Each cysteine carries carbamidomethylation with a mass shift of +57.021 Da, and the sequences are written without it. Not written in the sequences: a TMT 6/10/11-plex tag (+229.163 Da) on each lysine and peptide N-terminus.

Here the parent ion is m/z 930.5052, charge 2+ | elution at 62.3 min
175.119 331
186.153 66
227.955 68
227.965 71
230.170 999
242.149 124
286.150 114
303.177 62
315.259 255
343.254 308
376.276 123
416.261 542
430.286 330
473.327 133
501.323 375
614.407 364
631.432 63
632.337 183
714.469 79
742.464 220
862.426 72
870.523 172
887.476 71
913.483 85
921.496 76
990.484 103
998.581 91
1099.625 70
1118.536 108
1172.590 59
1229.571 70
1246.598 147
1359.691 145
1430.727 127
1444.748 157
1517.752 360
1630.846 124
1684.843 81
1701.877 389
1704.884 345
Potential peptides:
1. LSALQQQTETDLQR - 0.99
Precursor mass error: +0.4 ppm
Share of listed intensity explained: 80%
Cleavages seen: 12 of 13
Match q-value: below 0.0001
Source protein: Protein outspread (osp, Q27421)
Residues: 1096-1109
Organism: Drosophila melanogaster
Residues the ladder does not order: T10-D11
Identified fragments:
y1 175.119
cleaved tag 230.170
LQ internal 242.149
y2-NH3 286.150
y2 303.177
a1 315.259
b1 343.254
y3 416.261
b2 430.286
a3 473.327
b3 501.323
b4 614.407
y5 632.337
a5 714.469
b5 742.464
y7 862.426
b6 870.523
prec-H2O++ 921.496
y8 990.484
b7 998.581
b8 1099.625
y9 1118.536
y10-NH3 1229.571
y10 1246.598
y11 1359.691
y12 1430.727
b11 1444.748
y13 1517.752

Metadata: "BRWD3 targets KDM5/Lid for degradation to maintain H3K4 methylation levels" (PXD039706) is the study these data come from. The sample comes from Drosophila melanogaster. Experimental condition: material: embryos; time: 18-24 h after egg laying; extract: anti-HA immunoprecipitation; mixed conditions: BRWD3-HA IP and Oregon-R control IP, 3 replicates each. The enzyme used for digestion was trypsin. Setup: Orbitrap Fusion, HCD.